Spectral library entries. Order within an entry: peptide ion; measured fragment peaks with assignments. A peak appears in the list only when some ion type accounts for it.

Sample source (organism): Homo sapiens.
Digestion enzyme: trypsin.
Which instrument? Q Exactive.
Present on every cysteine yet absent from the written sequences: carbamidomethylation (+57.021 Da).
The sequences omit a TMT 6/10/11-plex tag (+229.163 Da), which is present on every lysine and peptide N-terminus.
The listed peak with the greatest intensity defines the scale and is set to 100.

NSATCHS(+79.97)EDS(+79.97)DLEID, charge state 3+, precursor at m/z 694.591
110.071=100 (Imm-H)
133.042=7 (Imm-C(cam))
134.044=23 (y1)
230.170=71 (tag ion)
247.128=27 (y2)
298.097=11 (internal CH)
316.217=8 (a1)
344.213=15 (b1)
431.243=23 (b2)
450.712=10 (b6++)
485.222=37 (b7-H3PO4++)
502.281=41 (b3)
534.213=7 (b7++)
549.745=33 (b8-H3PO4++)
575.333=8 (a4)
585.319=14 (b4-H2O)
603.328=55 (b4)
607.257=41 (b9-H3PO4++)
656.249=10 (b9++)
735.362=34 (a5)
745.349=14 (b5-H2O)
748.271=31 (b11-H3PO4++)
763.358=85 (b5)
872.422=16 (a6)
900.418=14 (b6)
Certainty: firm, 99%

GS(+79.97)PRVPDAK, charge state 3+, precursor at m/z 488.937
112.087=9 (Imm-R-NH3)
213.086=5 (internal PD)
230.170=72 (tag ion)
254.160=23 (internal PR)
259.196=14 (a1)
287.191=29 (b1)
305.186=14 (b4-H3PO4++)
330.199=7 (y4++)
354.175=15 (b4++)
356.212=100 (b2-H3PO4)
376.275=19 (y1)
426.194=8 (a2)
447.312=62 (y2)
454.189=7 (b2)
456.278=13 (p-H3PO4+++)
460.759=6 (b7-H3PO4++)
506.310=35 (y7++)
562.338=16 (y3)
565.308=17 (internal PRVPD)
659.391=47 (y4)
758.459=12 (y5)
Certainty: firm, 99%

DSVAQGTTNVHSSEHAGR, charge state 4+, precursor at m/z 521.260
110.071=59 (Imm-H)
112.087=11 (Imm-R-NH3)
158.092=10 (y1-NH3)
175.119=30 (y1)
209.103=6 (internal HA)
216.098=11 (internal TN)
225.098=6 (internal HS)
230.170=23 (tag ion)
232.140=8 (y2)
237.134=5 (internal VH)
303.177=12 (y3)
345.197=32 (b1)
404.234=39 (a2)
414.218=11 (b2-H2O)
431.699=9 (y8-H2O++)
432.228=100 (b2)
440.235=20 (y4)
440.704=11 (y8++)
441.174=7 (internal HSSE)
503.302=44 (a3)
513.284=10 (b3-H2O)
531.297=80 (b3)
569.277=5 (y5)
574.340=7 (a4)
602.334=37 (b4)
656.310=19 (y6)
725.334=6 (y7-H2O)
743.341=53 (y7)
862.392=6 (y8-H2O)
880.400=41 (y8)
979.468=7 (y9)
Certainty: firm, 99%

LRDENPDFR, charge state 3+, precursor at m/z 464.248
112.087=10 (Imm-R-NH3)
120.081=44 (Imm-F)
158.092=19 (y1-NH3)
175.119=49 (y1)
213.086=13 (internal PD)
230.170=43 (tag ion)
250.180=3 (b2++)
305.160=15 (y2-NH3)
307.694=15 (b3++)
315.258=7 (a1)
322.186=100 (y2)
343.253=11 (b1)
372.215=7 (b4++)
429.237=16 (b5++)
437.213=5 (y3)
477.763=4 (b6++)
482.328=6 (b2-NH3)
534.266=9 (y4)
535.276=15 (b7++)
597.354=27 (b3-NH3)
648.309=3 (y5)
726.396=10 (b4-NH3)
743.424=5 (b4)
840.439=10 (b5-NH3)
857.465=7 (b5)
Certainty: firm, 99%

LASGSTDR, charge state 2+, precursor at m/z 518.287
112.087=12 (Imm-R-NH3)
157.108=3 (y1-H2O)
158.092=23 (y1-NH3)
175.119=75 (y1)
230.170=100 (tag ion)
273.119=7 (y2-NH3)
290.146=2 (y2)
315.259=16 (a1)
343.254=21 (b1)
374.167=3 (y3-NH3)
414.291=12 (b2)
473.327=8 (a3)
483.313=3 (b3-H2O)
501.322=8 (b3)
535.248=3 (y5)
558.344=16 (b4)
617.382=9 (a5)
622.278=5 (y6)
627.361=4 (b5-H2O)
645.376=9 (b5)
693.312=13 (y7)
728.412=3 (b6-H2O)
Certainty: firm, 99%

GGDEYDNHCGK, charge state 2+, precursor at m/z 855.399
110.071=20 (Imm-H)
230.170=100 (tag ion)
287.191=7 (b1)
298.096=7 (internal HC)
344.213=12 (b2)
376.275=20 (y1)
433.296=40 (y2)
459.239=66 (b3)
560.287=15 (a4)
588.282=25 (b4)
593.326=42 (y3)
723.349=8 (a5)
730.387=19 (y4)
751.349=6 (b5)
844.429=15 (y5)
866.371=50 (b6)
952.423=7 (a7)
980.408=29 (b7)
1089.478=11 (a8)
1117.470=7 (b8)
Certainty: firm, 99%